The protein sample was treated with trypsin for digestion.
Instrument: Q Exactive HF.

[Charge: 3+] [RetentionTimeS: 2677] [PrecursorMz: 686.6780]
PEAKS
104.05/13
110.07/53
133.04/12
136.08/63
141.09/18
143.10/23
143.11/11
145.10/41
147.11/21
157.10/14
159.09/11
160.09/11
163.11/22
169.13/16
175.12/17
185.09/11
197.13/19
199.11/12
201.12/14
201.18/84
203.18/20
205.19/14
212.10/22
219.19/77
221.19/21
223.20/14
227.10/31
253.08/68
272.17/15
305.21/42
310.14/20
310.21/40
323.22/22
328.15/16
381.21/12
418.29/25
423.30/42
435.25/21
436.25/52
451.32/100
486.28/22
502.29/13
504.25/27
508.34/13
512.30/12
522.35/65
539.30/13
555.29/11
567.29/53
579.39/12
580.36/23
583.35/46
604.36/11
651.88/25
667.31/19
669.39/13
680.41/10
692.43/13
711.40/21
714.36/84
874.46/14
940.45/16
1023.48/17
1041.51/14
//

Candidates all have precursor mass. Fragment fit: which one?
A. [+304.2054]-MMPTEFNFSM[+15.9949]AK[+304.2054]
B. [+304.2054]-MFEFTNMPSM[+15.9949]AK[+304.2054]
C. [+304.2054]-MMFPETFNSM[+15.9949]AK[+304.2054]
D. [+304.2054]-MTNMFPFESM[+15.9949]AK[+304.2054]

C; [+304.2054]-MMFPETFNSM[+15.9949]AK[+304.2054].

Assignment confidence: very high, 99%
Matched peaks:
m/z 451.32: y1+ +K[+304.2054]
m/z 522.35: y2+ +A
m/z 669.39: y3+ +M[+15.9949]
m/z 436.25: b1+ +[+304.2054]-M
m/z 567.29: b2+ +M
m/z 714.36: b3+ +F
m/z 940.45: b5+ +PE
m/z 1041.51: b6+ +T
m/z 1023.48: b6-H2O+
m/z 539.30: a2+
m/z 310.14: PET-H2O internal
m/z 328.15: PET internal
m/z 104.05: imm(M)